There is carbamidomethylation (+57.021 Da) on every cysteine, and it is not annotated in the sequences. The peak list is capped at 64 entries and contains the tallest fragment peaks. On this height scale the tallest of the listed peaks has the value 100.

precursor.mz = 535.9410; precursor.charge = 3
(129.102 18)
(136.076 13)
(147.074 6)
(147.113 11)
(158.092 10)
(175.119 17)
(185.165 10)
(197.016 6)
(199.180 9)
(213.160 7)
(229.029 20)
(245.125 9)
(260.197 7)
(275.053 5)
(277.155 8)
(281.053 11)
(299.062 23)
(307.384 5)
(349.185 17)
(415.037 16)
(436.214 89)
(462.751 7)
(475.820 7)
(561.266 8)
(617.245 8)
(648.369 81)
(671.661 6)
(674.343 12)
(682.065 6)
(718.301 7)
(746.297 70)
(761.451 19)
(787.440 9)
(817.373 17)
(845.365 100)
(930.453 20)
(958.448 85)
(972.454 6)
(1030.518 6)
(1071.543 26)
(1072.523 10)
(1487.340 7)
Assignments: 175.119 -> y1, 349.185 -> y3, 436.214 -> y4, 648.369 -> y6, 761.451 -> y7, 746.297 -> b6, 845.365 -> b7, 958.448 -> b8, 1071.543 -> b9, 158.092 -> y1-NH3, 245.125 -> y2-NH3, 718.301 -> a6, 817.373 -> a7, 930.453 -> a8, 185.165 -> int VL-CO, 213.160 -> int VL
Ranking:
1) SEREDEVLLVSSSR 99%
PTMs: none
Molecular formula: C65H112N20O27
Share of listed intensity explained: 70%
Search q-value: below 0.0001
Measured neutral mass: 1604.801 Da
Order taken from the database: S1-E6

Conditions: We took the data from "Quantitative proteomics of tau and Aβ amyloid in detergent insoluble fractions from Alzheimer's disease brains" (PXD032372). The biological source of the sample is Homo sapiens. Protein digestion was performed with trypsin. Measured on Orbitrap Eclipse (HCD).